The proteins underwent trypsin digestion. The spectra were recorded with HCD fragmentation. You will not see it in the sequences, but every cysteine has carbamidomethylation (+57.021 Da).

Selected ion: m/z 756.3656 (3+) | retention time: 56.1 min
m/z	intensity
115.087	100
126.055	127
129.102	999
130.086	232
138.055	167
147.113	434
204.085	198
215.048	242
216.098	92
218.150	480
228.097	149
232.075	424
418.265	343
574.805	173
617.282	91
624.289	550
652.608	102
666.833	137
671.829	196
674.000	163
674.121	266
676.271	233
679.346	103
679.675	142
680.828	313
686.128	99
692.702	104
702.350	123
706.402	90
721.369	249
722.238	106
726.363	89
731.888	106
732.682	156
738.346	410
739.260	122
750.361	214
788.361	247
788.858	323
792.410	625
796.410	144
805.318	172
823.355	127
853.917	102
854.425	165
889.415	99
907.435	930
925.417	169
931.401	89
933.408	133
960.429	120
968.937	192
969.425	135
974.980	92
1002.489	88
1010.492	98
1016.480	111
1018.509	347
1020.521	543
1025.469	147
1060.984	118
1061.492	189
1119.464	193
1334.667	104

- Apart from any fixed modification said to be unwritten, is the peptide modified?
  Yes. Modification entry: deamidation on N13.

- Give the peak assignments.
  147.113	y1
218.150	y2
418.265	y4
721.369	y7
792.410	y8
907.435	y9
1020.521	y10
574.805	y11^2
1334.667	y13
731.888	y14^2
796.410	y15^2
853.917	y16^2
974.980	y18^2
1018.509	y19^2
679.346	y19^3
732.682	y20^3
232.075	b2
676.271	b6
805.318	b7
933.408	b8
1119.464	b10
624.289	b11^2
680.828	b12^2
738.346	b13^2
925.417	b17^2
968.937	b18^2
1025.469	b19^2
1060.984	b20^2
129.102	y1-H2O
130.086	y1-NH3
889.415	y9-H2O
671.829	b12-H2O^2
960.429	b18-NH3^2
1016.480	b19-H2O^2
750.361	parent-H2O^3
679.675	y19^3 isotope
854.425	y16^2 isotope
1061.492	b20^2 isotope

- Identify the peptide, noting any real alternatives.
  ACSNKDEKGEKIN(deam)ASTDSLAK
Posterior probability: 0.99